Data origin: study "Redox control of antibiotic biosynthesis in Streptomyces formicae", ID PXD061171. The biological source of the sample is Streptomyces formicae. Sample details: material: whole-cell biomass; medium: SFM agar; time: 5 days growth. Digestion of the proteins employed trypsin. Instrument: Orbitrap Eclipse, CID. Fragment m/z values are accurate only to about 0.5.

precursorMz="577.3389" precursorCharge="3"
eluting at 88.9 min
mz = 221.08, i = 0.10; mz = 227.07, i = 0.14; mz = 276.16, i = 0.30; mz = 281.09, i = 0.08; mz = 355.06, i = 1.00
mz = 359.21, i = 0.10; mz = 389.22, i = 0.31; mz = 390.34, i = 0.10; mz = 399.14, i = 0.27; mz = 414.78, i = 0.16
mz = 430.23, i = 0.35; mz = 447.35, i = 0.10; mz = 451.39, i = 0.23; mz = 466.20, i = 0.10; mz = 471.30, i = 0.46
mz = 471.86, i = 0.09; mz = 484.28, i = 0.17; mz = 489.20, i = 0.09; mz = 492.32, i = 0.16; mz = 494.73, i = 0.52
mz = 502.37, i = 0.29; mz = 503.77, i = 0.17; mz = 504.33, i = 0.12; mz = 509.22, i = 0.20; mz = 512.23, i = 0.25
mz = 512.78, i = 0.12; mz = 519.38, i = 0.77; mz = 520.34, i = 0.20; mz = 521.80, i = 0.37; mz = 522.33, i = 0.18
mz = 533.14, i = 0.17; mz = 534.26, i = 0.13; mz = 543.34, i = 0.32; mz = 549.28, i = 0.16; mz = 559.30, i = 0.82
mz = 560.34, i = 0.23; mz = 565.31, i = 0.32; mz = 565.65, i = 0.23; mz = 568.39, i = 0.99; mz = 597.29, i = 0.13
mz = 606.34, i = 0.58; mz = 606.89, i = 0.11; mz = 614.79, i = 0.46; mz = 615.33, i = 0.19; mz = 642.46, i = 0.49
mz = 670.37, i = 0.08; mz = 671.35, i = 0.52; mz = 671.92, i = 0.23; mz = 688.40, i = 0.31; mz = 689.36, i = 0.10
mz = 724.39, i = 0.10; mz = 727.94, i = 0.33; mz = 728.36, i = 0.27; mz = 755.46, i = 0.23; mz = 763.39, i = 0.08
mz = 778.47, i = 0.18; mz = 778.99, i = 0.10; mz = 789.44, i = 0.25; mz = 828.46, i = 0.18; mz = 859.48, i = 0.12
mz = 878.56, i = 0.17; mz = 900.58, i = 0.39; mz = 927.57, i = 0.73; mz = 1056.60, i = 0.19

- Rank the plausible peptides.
  1. [TMTpro]-TLPPDLTDALLTR: 0.99

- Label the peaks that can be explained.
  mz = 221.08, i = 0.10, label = unknown; mz = 227.07, i = 0.14, label = unknown; mz = 276.16, i = 0.30, label = y2; mz = 281.09, i = 0.08, label = unknown; mz = 355.06, i = 1.00, label = unknown
mz = 359.21, i = 0.10, label = unknown; mz = 389.22, i = 0.31, label = y3; mz = 390.34, i = 0.10, label = y3 iso1; mz = 399.14, i = 0.27, label = unknown; mz = 414.78, i = 0.16, label = unknown
mz = 430.23, i = 0.35, label = unknown; mz = 447.35, i = 0.10, label = unknown; mz = 451.39, i = 0.23, label = unknown; mz = 466.20, i = 0.10, label = unknown; mz = 471.30, i = 0.46, label = b6^2+
mz = 471.86, i = 0.09, label = unknown; mz = 484.28, i = 0.17, label = y4-H2O; mz = 489.20, i = 0.09, label = unknown; mz = 492.32, i = 0.16, label = unknown; mz = 494.73, i = 0.52, label = unknown
mz = 502.37, i = 0.29, label = y4; mz = 503.77, i = 0.17, label = unknown; mz = 504.33, i = 0.12, label = unknown; mz = 509.22, i = 0.20, label = y9^2+; mz = 512.23, i = 0.25, label = unknown
mz = 512.78, i = 0.12, label = b7-H2O^2+; mz = 519.38, i = 0.77, label = b2; mz = 520.34, i = 0.20, label = b2 iso1; mz = 521.80, i = 0.37, label = b7^2+; mz = 522.33, i = 0.18, label = unknown
mz = 533.14, i = 0.17, label = unknown; mz = 534.26, i = 0.13, label = unknown; mz = 543.34, i = 0.32, label = unknown; mz = 549.28, i = 0.16, label = unknown; mz = 559.30, i = 0.82, label = unknown
mz = 560.34, i = 0.23, label = unknown; mz = 565.31, i = 0.32, label = unknown; mz = 565.65, i = 0.23, label = unknown; mz = 568.39, i = 0.99, label = unknown; mz = 597.29, i = 0.13, label = unknown
mz = 606.34, i = 0.58, label = y11^2+; mz = 606.89, i = 0.11, label = unknown; mz = 614.79, i = 0.46, label = b9^2+; mz = 615.33, i = 0.19, label = unknown; mz = 642.46, i = 0.49, label = unknown
mz = 670.37, i = 0.08, label = unknown; mz = 671.35, i = 0.52, label = b10^2+; mz = 671.92, i = 0.23, label = unknown; mz = 688.40, i = 0.31, label = y6; mz = 689.36, i = 0.10, label = y6 iso1
mz = 724.39, i = 0.10, label = unknown; mz = 727.94, i = 0.33, label = b11^2+; mz = 728.36, i = 0.27, label = unknown; mz = 755.46, i = 0.23, label = unknown; mz = 763.39, i = 0.08, label = unknown
mz = 778.47, i = 0.18, label = b12^2+; mz = 778.99, i = 0.10, label = unknown; mz = 789.44, i = 0.25, label = y7; mz = 828.46, i = 0.18, label = b5; mz = 859.48, i = 0.12, label = unknown
mz = 878.56, i = 0.17, label = unknown; mz = 900.58, i = 0.39, label = unknown; mz = 927.57, i = 0.73, label = unknown; mz = 1056.60, i = 0.19, label = unknown